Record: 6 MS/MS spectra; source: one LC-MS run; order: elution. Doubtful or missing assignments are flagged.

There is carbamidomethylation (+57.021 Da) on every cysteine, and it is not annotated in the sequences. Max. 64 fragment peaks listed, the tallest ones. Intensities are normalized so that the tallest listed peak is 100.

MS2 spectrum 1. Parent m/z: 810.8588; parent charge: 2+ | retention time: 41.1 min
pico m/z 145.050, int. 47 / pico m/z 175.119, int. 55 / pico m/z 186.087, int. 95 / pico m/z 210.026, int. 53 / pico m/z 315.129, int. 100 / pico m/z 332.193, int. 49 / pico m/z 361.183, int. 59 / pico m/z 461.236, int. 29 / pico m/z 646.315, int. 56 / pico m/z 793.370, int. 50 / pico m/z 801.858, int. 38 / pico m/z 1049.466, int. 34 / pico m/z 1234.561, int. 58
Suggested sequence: NAEANADCKGLDADR via the M+1 peak
P(correct): 0.99
Peak labels:
pico m/z 145.050, int. 47 [unassigned] / pico m/z 175.119, int. 55 [y1] / pico m/z 186.087, int. 95 [b2] / pico m/z 210.026, int. 53 [unassigned] / pico m/z 315.129, int. 100 [b3] / pico m/z 332.193, int. 49 [unassigned] / pico m/z 361.183, int. 59 [y3] / pico m/z 461.236, int. 29 [unassigned] / pico m/z 646.315, int. 56 [y6] / pico m/z 793.370, int. 50 [unassigned] / pico m/z 801.858, int. 38 [unassigned] / pico m/z 1049.466, int. 34 [y9] / pico m/z 1234.561, int. 58 [unassigned]

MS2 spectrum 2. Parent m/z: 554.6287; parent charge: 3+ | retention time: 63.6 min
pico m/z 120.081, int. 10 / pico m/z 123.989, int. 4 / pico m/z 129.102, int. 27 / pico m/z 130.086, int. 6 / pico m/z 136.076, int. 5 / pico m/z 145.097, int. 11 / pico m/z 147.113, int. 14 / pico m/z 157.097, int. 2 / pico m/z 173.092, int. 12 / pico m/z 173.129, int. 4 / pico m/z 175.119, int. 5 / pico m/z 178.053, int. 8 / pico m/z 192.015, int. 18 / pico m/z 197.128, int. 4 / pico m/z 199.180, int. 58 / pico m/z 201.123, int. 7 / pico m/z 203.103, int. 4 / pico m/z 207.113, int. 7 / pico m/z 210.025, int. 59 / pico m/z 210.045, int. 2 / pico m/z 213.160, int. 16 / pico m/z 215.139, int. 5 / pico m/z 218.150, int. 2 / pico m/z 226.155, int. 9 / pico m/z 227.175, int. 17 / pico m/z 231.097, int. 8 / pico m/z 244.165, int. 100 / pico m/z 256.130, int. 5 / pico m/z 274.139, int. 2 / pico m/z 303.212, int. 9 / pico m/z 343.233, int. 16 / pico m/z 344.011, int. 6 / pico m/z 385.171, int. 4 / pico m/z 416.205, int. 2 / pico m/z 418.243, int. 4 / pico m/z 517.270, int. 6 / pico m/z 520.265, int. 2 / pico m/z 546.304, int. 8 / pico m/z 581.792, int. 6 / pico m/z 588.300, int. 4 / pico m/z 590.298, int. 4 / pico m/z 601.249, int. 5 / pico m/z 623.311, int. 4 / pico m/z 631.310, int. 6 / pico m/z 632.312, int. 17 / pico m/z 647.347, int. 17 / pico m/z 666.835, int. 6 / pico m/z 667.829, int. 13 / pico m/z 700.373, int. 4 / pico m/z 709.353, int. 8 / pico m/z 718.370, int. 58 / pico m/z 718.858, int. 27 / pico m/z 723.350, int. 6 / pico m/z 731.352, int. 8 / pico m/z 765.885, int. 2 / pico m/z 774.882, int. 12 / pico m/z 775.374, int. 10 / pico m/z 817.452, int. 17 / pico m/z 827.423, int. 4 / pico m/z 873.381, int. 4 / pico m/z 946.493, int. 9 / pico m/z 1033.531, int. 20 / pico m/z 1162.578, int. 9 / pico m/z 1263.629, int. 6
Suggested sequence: LLTATESEVATQN(+0.98)RK
P(correct): 0.98
Peak labels:
pico m/z 120.081, int. 10 [unassigned] / pico m/z 123.989, int. 4 [unassigned] / pico m/z 129.102, int. 27 [y1-H2O] / pico m/z 130.086, int. 6 [y1-NH3] / pico m/z 136.076, int. 5 [unassigned] / pico m/z 145.097, int. 11 [int. TA-CO] / pico m/z 147.113, int. 14 [y1] / pico m/z 157.097, int. 2 [unassigned] / pico m/z 173.092, int. 12 [int. TA] / pico m/z 173.129, int. 4 [unassigned] / pico m/z 175.119, int. 5 [unassigned] / pico m/z 178.053, int. 8 [unassigned] / pico m/z 192.015, int. 18 [unassigned] / pico m/z 197.128, int. 4 [int. LT-H2O] / pico m/z 199.180, int. 58 [a2] / pico m/z 201.123, int. 7 [unassigned] / pico m/z 203.103, int. 4 [int. TE-CO] / pico m/z 207.113, int. 7 [unassigned] / pico m/z 210.025, int. 59 [unassigned] / pico m/z 210.045, int. 2 [unassigned] / pico m/z 213.160, int. 16 [unassigned] / pico m/z 215.139, int. 5 [int. LT] / pico m/z 218.150, int. 2 [unassigned] / pico m/z 226.155, int. 9 [unassigned] / pico m/z 227.175, int. 17 [b2] / pico m/z 231.097, int. 8 [int. TE] / pico m/z 244.165, int. 100 [unassigned] / pico m/z 256.130, int. 5 [int. TAT-H2O] / pico m/z 274.139, int. 2 [int. TAT] / pico m/z 303.212, int. 9 [y2] / pico m/z 343.233, int. 16 [unassigned] / pico m/z 344.011, int. 6 [unassigned] / pico m/z 385.171, int. 4 [unassigned] / pico m/z 416.205, int. 2 [unassigned] / pico m/z 418.243, int. 4 [y3] / pico m/z 517.270, int. 6 [y9++] / pico m/z 520.265, int. 2 [unassigned] / pico m/z 546.304, int. 8 [y4] / pico m/z 581.792, int. 6 [y10++] / pico m/z 588.300, int. 4 [unassigned] / pico m/z 590.298, int. 4 [unassigned] / pico m/z 601.249, int. 5 [unassigned] / pico m/z 623.311, int. 4 [y11-H2O++] / pico m/z 631.310, int. 6 [unassigned] / pico m/z 632.312, int. 17 [y11++] / pico m/z 647.347, int. 17 [y5] / pico m/z 666.835, int. 6 [unassigned] / pico m/z 667.829, int. 13 [y12++] / pico m/z 700.373, int. 4 [y6-H2O] / pico m/z 709.353, int. 8 [y13-H2O++] / pico m/z 718.370, int. 58 [y6] / pico m/z 718.858, int. 27 [unassigned] / pico m/z 723.350, int. 6 [unassigned] / pico m/z 731.352, int. 8 [unassigned] / pico m/z 765.885, int. 2 [y14-H2O++] / pico m/z 774.882, int. 12 [y14++] / pico m/z 775.374, int. 10 [unassigned] / pico m/z 817.452, int. 17 [y7] / pico m/z 827.423, int. 4 [b8-H2O] / pico m/z 873.381, int. 4 [unassigned] / pico m/z 946.493, int. 9 [y8] / pico m/z 1033.531, int. 20 [y9] / pico m/z 1162.578, int. 9 [y10] / pico m/z 1263.629, int. 6 [y11]

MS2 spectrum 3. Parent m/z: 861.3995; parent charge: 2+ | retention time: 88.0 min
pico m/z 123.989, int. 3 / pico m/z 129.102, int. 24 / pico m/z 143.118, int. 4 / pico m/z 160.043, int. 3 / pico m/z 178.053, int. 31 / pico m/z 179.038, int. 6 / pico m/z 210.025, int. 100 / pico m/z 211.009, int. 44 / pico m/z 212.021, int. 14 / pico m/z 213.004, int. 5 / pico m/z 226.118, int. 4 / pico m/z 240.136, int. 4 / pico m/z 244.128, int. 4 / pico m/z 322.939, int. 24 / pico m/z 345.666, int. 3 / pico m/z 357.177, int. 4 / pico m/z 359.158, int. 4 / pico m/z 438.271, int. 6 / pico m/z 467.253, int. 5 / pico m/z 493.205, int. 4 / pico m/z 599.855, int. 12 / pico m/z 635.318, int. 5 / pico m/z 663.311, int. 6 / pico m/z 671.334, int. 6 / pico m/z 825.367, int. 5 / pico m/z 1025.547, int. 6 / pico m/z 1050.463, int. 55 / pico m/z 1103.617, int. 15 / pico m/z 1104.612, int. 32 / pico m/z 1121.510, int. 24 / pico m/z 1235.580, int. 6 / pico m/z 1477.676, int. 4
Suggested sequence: DKDQLAPQFEDCVR via the M+1 peak
P(correct): 0.80
Alternatives: anything else, probability 0.20
Peak labels:
pico m/z 123.989, int. 3 [unassigned] / pico m/z 129.102, int. 24 [unassigned] / pico m/z 143.118, int. 4 [unassigned] / pico m/z 160.043, int. 3 [unassigned] / pico m/z 178.053, int. 31 [unassigned] / pico m/z 179.038, int. 6 [unassigned] / pico m/z 210.025, int. 100 [unassigned] / pico m/z 211.009, int. 44 [unassigned] / pico m/z 212.021, int. 14 [unassigned] / pico m/z 213.004, int. 5 [unassigned] / pico m/z 226.118, int. 4 [b2-H2O] / pico m/z 240.136, int. 4 [unassigned] / pico m/z 244.128, int. 4 [b2] / pico m/z 322.939, int. 24 [unassigned] / pico m/z 345.666, int. 3 [unassigned] / pico m/z 357.177, int. 4 [int. DQL] / pico m/z 359.158, int. 4 [b3] / pico m/z 438.271, int. 6 [unassigned] / pico m/z 467.253, int. 5 [unassigned] / pico m/z 493.205, int. 4 [unassigned] / pico m/z 599.855, int. 12 [unassigned] / pico m/z 635.318, int. 5 [unassigned] / pico m/z 663.311, int. 6 [unassigned] / pico m/z 671.334, int. 6 [b6] / pico m/z 825.367, int. 5 [y6] / pico m/z 1025.547, int. 6 [unassigned] / pico m/z 1050.463, int. 55 [y8] / pico m/z 1103.617, int. 15 [unassigned] / pico m/z 1104.612, int. 32 [unassigned] / pico m/z 1121.510, int. 24 [y9] / pico m/z 1235.580, int. 6 [unassigned] / pico m/z 1477.676, int. 4 [y12]

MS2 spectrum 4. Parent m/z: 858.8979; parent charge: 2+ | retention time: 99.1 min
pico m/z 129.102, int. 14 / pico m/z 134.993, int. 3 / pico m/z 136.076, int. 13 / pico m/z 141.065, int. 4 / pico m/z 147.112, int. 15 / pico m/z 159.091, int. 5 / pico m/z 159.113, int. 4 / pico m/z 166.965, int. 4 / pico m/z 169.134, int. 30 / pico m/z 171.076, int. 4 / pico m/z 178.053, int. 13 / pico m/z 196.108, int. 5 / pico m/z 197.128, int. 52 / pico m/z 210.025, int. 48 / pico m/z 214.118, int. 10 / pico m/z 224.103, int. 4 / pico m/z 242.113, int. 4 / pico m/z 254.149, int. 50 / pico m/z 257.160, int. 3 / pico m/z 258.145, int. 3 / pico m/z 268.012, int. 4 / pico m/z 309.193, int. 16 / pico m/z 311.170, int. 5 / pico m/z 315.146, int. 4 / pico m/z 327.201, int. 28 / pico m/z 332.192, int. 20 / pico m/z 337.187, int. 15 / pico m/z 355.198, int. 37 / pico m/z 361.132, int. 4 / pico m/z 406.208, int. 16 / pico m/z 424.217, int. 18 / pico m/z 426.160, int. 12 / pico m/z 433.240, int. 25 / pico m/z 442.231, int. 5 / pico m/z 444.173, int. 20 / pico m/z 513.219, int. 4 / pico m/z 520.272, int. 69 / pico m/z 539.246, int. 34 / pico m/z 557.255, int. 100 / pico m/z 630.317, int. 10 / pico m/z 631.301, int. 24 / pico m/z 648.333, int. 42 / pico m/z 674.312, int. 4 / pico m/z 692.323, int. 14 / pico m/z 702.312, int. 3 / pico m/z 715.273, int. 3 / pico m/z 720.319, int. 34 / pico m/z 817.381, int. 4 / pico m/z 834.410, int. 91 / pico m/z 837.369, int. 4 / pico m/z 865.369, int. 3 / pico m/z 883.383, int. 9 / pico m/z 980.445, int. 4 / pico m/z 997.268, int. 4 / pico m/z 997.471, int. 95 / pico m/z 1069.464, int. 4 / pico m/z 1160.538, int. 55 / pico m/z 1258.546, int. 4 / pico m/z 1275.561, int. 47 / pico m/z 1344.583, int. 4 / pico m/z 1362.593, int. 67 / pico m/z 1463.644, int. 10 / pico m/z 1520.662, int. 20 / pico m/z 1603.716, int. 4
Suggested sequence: (+26.02)-LGGTSDYYWQSTGQK
P(correct): 0.90
Peak labels:
pico m/z 129.102, int. 14 [y1-H2O] / pico m/z 134.993, int. 3 [unassigned] / pico m/z 136.076, int. 13 [immonium Y] / pico m/z 141.065, int. 4 [unassigned] / pico m/z 147.112, int. 15 [y1] / pico m/z 159.091, int. 5 [immonium W] / pico m/z 159.113, int. 4 [unassigned] / pico m/z 166.965, int. 4 [unassigned] / pico m/z 169.134, int. 30 [a2] / pico m/z 171.076, int. 4 [unassigned] / pico m/z 178.053, int. 13 [unassigned] / pico m/z 196.108, int. 5 [unassigned] / pico m/z 197.128, int. 52 [b2] / pico m/z 210.025, int. 48 [unassigned] / pico m/z 214.118, int. 10 [unassigned] / pico m/z 224.103, int. 4 [unassigned] / pico m/z 242.113, int. 4 [unassigned] / pico m/z 254.149, int. 50 [b3] / pico m/z 257.160, int. 3 [y2-H2O] / pico m/z 258.145, int. 3 [y2-NH3] / pico m/z 268.012, int. 4 [unassigned] / pico m/z 309.193, int. 16 [unassigned] / pico m/z 311.170, int. 5 [unassigned] / pico m/z 315.146, int. 4 [int. WQ] / pico m/z 327.201, int. 28 [a4] / pico m/z 332.192, int. 20 [y3] / pico m/z 337.187, int. 15 [b4-H2O] / pico m/z 355.198, int. 37 [b4] / pico m/z 361.132, int. 4 [int. GTSD] / pico m/z 406.208, int. 16 [unassigned] / pico m/z 424.217, int. 18 [b5-H2O] / pico m/z 426.160, int. 12 [unassigned] / pico m/z 433.240, int. 25 [y4] / pico m/z 442.231, int. 5 [b5] / pico m/z 444.173, int. 20 [unassigned] / pico m/z 513.219, int. 4 [unassigned] / pico m/z 520.272, int. 69 [y5] / pico m/z 539.246, int. 34 [b6-H2O] / pico m/z 557.255, int. 100 [b6] / pico m/z 630.317, int. 10 [y6-H2O] / pico m/z 631.301, int. 24 [y6-NH3] / pico m/z 648.333, int. 42 [y6] / pico m/z 674.312, int. 4 [unassigned] / pico m/z 692.323, int. 14 [a7] / pico m/z 702.312, int. 3 [b7-H2O] / pico m/z 715.273, int. 3 [unassigned] / pico m/z 720.319, int. 34 [b7] / pico m/z 817.381, int. 4 [y7-NH3] / pico m/z 834.410, int. 91 [y7] / pico m/z 837.369, int. 4 [unassigned] / pico m/z 865.369, int. 3 [b8-H2O] / pico m/z 883.383, int. 9 [b8] / pico m/z 980.445, int. 4 [y8-NH3] / pico m/z 997.268, int. 4 [unassigned] / pico m/z 997.471, int. 95 [y8] / pico m/z 1069.464, int. 4 [b9] / pico m/z 1160.538, int. 55 [y9] / pico m/z 1258.546, int. 4 [y10-NH3] / pico m/z 1275.561, int. 47 [y10] / pico m/z 1344.583, int. 4 [y11-H2O] / pico m/z 1362.593, int. 67 [y11] / pico m/z 1463.644, int. 10 [y12] / pico m/z 1520.662, int. 20 [y13] / pico m/z 1603.716, int. 4 [unassigned]

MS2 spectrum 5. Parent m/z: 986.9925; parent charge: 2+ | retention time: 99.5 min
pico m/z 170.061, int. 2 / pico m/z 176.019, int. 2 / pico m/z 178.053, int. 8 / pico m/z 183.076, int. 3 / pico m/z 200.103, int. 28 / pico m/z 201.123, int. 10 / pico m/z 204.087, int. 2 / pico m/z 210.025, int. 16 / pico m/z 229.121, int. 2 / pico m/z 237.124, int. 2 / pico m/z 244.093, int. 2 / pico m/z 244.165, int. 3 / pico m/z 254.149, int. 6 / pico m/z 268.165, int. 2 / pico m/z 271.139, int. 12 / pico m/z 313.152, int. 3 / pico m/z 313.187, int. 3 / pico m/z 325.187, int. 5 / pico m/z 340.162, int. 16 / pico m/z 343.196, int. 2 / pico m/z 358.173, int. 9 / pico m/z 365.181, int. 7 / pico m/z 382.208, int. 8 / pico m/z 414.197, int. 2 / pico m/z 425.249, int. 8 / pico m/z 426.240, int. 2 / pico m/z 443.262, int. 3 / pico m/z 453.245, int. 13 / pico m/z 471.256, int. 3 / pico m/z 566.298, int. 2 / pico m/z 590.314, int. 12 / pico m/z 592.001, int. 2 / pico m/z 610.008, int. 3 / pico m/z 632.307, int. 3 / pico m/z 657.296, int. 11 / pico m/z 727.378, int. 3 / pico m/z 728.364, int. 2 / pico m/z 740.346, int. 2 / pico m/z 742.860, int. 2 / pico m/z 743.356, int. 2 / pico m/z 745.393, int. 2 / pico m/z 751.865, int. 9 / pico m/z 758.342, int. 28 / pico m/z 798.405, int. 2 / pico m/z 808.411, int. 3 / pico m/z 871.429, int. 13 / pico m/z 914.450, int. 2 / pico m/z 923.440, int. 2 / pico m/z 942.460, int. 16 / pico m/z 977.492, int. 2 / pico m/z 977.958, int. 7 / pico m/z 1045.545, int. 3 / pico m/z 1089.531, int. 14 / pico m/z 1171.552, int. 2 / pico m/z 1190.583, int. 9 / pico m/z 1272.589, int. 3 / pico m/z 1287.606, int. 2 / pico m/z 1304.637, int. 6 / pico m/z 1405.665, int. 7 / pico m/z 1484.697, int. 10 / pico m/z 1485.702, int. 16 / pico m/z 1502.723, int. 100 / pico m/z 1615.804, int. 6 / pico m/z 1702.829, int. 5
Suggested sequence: AQASLPTNTFAITGH(+15.99)GENK
P(correct): 0.60
Alternatives: anything else, probability 0.40
Peak labels:
pico m/z 170.061, int. 2 [unassigned] / pico m/z 176.019, int. 2 [unassigned] / pico m/z 178.053, int. 8 [unassigned] / pico m/z 183.076, int. 3 [b2-NH3] / pico m/z 200.103, int. 28 [b2] / pico m/z 201.123, int. 10 [int. SL] / pico m/z 204.087, int. 2 [unassigned] / pico m/z 210.025, int. 16 [unassigned] / pico m/z 229.121, int. 2 [unassigned] / pico m/z 237.124, int. 2 [unassigned] / pico m/z 244.093, int. 2 [int. EN] / pico m/z 244.165, int. 3 [unassigned] / pico m/z 254.149, int. 6 [unassigned] / pico m/z 268.165, int. 2 [unassigned] / pico m/z 271.139, int. 12 [b3] / pico m/z 313.152, int. 3 [int. PTN] / pico m/z 313.187, int. 3 [unassigned] / pico m/z 325.187, int. 5 [unassigned] / pico m/z 340.162, int. 16 [b4-H2O] / pico m/z 343.196, int. 2 [int. AITG] / pico m/z 358.173, int. 9 [b4] / pico m/z 365.181, int. 7 [unassigned] / pico m/z 382.208, int. 8 [unassigned] / pico m/z 414.197, int. 2 [int. PTNT] / pico m/z 425.249, int. 8 [unassigned] / pico m/z 426.240, int. 2 [unassigned] / pico m/z 443.262, int. 3 [a5] / pico m/z 453.245, int. 13 [b5-H2O] / pico m/z 471.256, int. 3 [b5] / pico m/z 566.298, int. 2 [unassigned] / pico m/z 590.314, int. 12 [unassigned] / pico m/z 592.001, int. 2 [unassigned] / pico m/z 610.008, int. 3 [unassigned] / pico m/z 632.307, int. 3 [int. PTNTFA] / pico m/z 657.296, int. 11 [y6] / pico m/z 727.378, int. 3 [unassigned] / pico m/z 728.364, int. 2 [unassigned] / pico m/z 740.346, int. 2 [unassigned] / pico m/z 742.860, int. 2 [y14-H2O++] / pico m/z 743.356, int. 2 [y14-NH3++] / pico m/z 745.393, int. 2 [unassigned] / pico m/z 751.865, int. 9 [y14++] / pico m/z 758.342, int. 28 [y7] / pico m/z 798.405, int. 2 [unassigned] / pico m/z 808.411, int. 3 [y15++] / pico m/z 871.429, int. 13 [y8] / pico m/z 914.450, int. 2 [unassigned] / pico m/z 923.440, int. 2 [unassigned] / pico m/z 942.460, int. 16 [y9] / pico m/z 977.492, int. 2 [unassigned] / pico m/z 977.958, int. 7 [unassigned] / pico m/z 1045.545, int. 3 [unassigned] / pico m/z 1089.531, int. 14 [y10] / pico m/z 1171.552, int. 2 [unassigned] / pico m/z 1190.583, int. 9 [y11] / pico m/z 1272.589, int. 3 [unassigned] / pico m/z 1287.606, int. 2 [y12-NH3] / pico m/z 1304.637, int. 6 [unassigned] / pico m/z 1405.665, int. 7 [y13] / pico m/z 1484.697, int. 10 [y14-H2O] / pico m/z 1485.702, int. 16 [y14-NH3] / pico m/z 1502.723, int. 100 [y14] / pico m/z 1615.804, int. 6 [y15] / pico m/z 1702.829, int. 5 [y16]

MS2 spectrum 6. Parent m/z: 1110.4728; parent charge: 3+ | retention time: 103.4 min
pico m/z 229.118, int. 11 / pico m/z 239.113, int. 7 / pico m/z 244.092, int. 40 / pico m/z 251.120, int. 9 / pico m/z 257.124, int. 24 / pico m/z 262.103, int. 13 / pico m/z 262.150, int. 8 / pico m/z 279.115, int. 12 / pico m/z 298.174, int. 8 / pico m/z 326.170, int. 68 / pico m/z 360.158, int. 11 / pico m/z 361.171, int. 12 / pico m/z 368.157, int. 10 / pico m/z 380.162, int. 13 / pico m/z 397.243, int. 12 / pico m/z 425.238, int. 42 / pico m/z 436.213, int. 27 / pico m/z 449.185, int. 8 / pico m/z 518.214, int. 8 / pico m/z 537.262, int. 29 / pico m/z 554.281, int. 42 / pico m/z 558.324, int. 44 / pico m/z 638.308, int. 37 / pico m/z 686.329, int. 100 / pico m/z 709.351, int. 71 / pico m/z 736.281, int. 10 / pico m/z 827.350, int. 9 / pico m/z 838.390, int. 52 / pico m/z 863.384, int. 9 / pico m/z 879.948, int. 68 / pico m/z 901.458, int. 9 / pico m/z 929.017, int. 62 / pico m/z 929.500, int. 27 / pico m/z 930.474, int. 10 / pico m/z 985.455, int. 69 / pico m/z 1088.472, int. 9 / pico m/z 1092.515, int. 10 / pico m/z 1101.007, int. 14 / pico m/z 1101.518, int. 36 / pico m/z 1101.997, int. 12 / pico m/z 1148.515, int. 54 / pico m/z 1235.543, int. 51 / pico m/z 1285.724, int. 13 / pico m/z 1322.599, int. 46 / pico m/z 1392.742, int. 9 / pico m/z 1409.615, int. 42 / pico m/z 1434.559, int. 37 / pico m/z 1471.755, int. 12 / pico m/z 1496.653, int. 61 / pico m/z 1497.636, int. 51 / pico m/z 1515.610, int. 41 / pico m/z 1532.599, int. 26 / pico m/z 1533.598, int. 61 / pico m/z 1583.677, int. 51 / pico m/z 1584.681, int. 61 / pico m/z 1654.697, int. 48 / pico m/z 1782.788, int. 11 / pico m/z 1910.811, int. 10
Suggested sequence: MFTSSSMSSSQQQQQASSSSSYFEATTSSSR via the M+2 peak
P(correct): 0.90
Peak labels:
pico m/z 229.118, int. 11 [unassigned] / pico m/z 239.113, int. 7 [unassigned] / pico m/z 244.092, int. 40 [int. SSS-H2O] / pico m/z 251.120, int. 9 [a2] / pico m/z 257.124, int. 24 [int. QQ] / pico m/z 262.103, int. 13 [int. SSS] / pico m/z 262.150, int. 8 [y2] / pico m/z 279.115, int. 12 [b2] / pico m/z 298.174, int. 8 [unassigned] / pico m/z 326.170, int. 68 [unassigned] / pico m/z 360.158, int. 11 [unassigned] / pico m/z 361.171, int. 12 [int. ATTS] / pico m/z 368.157, int. 10 [unassigned] / pico m/z 380.162, int. 13 [b3] / pico m/z 397.243, int. 12 [unassigned] / pico m/z 425.238, int. 42 [unassigned] / pico m/z 436.213, int. 27 [y4] / pico m/z 449.185, int. 8 [b4-H2O] / pico m/z 518.214, int. 8 [unassigned] / pico m/z 537.262, int. 29 [y5] / pico m/z 554.281, int. 42 [unassigned] / pico m/z 558.324, int. 44 [unassigned] / pico m/z 638.308, int. 37 [y6] / pico m/z 686.329, int. 100 [unassigned] / pico m/z 709.351, int. 71 [y7] / pico m/z 736.281, int. 10 [unassigned] / pico m/z 827.350, int. 9 [unassigned] / pico m/z 838.390, int. 52 [y8] / pico m/z 863.384, int. 9 [unassigned] / pico m/z 879.948, int. 68 [unassigned] / pico m/z 901.458, int. 9 [unassigned] / pico m/z 929.017, int. 62 [unassigned] / pico m/z 929.500, int. 27 [unassigned] / pico m/z 930.474, int. 10 [unassigned] / pico m/z 985.455, int. 69 [y9] / pico m/z 1088.472, int. 9 [unassigned] / pico m/z 1092.515, int. 10 [unassigned] / pico m/z 1101.007, int. 14 [unassigned] / pico m/z 1101.518, int. 36 [unassigned] / pico m/z 1101.997, int. 12 [unassigned] / pico m/z 1148.515, int. 54 [y10] / pico m/z 1235.543, int. 51 [y11] / pico m/z 1285.724, int. 13 [unassigned] / pico m/z 1322.599, int. 46 [y12] / pico m/z 1392.742, int. 9 [unassigned] / pico m/z 1409.615, int. 42 [y13] / pico m/z 1434.559, int. 37 [unassigned] / pico m/z 1471.755, int. 12 [unassigned] / pico m/z 1496.653, int. 61 [y14] / pico m/z 1497.636, int. 51 [unassigned] / pico m/z 1515.610, int. 41 [unassigned] / pico m/z 1532.599, int. 26 [unassigned] / pico m/z 1533.598, int. 61 [unassigned] / pico m/z 1583.677, int. 51 [y15] / pico m/z 1584.681, int. 61 [y15 iso1] / pico m/z 1654.697, int. 48 [y16] / pico m/z 1782.788, int. 11 [y17] / pico m/z 1910.811, int. 10 [y18]

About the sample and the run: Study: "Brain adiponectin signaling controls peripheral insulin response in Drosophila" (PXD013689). The sample comes from Drosophila melanogaster. Sample details: material: whole larvae lysate; extract: anti-Myc immunoprecipitation. The protein sample was treated with trypsin for digestion. Note that the instrument was Q Exactive.